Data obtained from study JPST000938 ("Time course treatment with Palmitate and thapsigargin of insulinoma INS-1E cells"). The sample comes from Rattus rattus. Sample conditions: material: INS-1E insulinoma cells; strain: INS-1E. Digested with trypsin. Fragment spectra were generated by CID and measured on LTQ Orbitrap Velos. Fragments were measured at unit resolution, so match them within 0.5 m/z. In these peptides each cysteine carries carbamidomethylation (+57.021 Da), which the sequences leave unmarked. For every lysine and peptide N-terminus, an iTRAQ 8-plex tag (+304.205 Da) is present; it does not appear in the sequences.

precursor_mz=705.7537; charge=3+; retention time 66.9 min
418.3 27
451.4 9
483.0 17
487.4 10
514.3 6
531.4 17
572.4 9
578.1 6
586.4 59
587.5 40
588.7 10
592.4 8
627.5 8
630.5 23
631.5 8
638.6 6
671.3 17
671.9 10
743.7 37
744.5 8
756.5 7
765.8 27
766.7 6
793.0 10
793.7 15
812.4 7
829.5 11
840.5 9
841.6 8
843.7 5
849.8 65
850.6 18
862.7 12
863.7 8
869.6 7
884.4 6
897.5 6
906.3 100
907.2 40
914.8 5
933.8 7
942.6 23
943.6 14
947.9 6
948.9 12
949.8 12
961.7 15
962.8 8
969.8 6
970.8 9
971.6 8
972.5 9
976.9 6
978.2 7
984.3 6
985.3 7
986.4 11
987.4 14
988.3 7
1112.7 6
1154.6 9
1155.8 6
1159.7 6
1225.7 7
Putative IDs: not identified
Precursor neutral mass: 2114.239 Da